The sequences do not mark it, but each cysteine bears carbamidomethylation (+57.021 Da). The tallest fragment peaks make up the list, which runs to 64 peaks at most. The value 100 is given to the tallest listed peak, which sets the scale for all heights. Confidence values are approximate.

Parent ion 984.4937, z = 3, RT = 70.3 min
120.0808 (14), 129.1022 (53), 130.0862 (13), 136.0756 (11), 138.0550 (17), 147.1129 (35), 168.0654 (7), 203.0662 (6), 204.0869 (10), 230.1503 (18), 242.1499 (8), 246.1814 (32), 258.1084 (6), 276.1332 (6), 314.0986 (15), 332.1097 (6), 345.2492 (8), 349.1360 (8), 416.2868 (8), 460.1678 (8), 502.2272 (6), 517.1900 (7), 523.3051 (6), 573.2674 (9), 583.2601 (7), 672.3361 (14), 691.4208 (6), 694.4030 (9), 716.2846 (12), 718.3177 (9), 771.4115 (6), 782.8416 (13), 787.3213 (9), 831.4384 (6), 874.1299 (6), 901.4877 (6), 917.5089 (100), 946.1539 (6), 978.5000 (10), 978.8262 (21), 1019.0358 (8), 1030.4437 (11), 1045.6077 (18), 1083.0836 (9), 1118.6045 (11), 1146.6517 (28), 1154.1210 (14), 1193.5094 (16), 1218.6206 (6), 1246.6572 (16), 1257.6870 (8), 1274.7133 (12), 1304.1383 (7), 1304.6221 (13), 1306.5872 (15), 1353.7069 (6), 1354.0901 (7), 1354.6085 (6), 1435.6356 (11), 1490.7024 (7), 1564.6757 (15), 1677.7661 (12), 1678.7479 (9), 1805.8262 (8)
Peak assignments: 147.1129 y1 +K; 246.1814 y2 +V; 345.2492 y3 +V; 416.2868 y4 +A; 691.4208 y6 +FQ; 917.5089 y8 +PE; 1045.6077 y9 +K; 523.3051 y9^2+; 1146.6517 y10 +T; 1274.7133 y11 +Q; 694.4030 y12^2+ +L; 1019.0358 y17^2+; 1083.0836 y18^2+ +K; 1118.6045 y19^2+ +A; 1154.1210 y20^2+ +A; 1246.6572 y22^2+ +GQ; 874.1299 y23^3+ +Q; 946.1539 y25^3+ +SE; 203.0662 b2 +DS; 332.1097 b3 +E; 460.1678 b4 +Q; 517.1900 b5 +G; 716.2846 b7 +QA; 787.3213 b8 +A; 1030.4437 b10 +KD; 1193.5094 b11 +Y; 1306.5872 b12 +I; 1435.6356 b13 +E; 718.3177 b13^2+; 1564.6757 b14 +E; 782.8416 b14^2+; 1677.7661 b15 +L; 1805.8262 b16 +Q; 129.1022 y1-H2O; 130.0862 y1-NH3; 1257.6870 y11-NH3; 314.0986 b3-H2O; 978.5000 parent-H2O^3+; 978.8262 parent-NH3^3+; 230.1503 TK internal; 242.1499 LQ internal; 258.1084 EQ internal; 276.1332 FQ internal; 502.2272 PEFQ internal; 573.2674 PEFQA internal; 672.3361 PEFQAV internal; 120.0808 imm. F; 136.0756 imm. Y
Best match: DSEQGQAAKDYIEELQTKPEFQAVVK
ID confidence: very high
PTMs: none; Theoretical neutral mass: 2950.4560 Da; Precursor mass error: +1.1 ppm; Matched intensity: 85%; Precursor neutral mass: 2950.459 Da; Peptide ends: one end was not made by the enzyme; Order not shown by the fragments: P19-E20, F21-Q22

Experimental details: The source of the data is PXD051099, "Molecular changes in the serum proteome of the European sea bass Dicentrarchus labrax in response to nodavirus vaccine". Species sampled: Dicentrarchus labrax. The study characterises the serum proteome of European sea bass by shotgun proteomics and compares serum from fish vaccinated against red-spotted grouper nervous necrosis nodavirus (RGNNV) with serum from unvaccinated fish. Peptides were generated by digestion with trypsin. The data come from Orbitrap Exploris 480.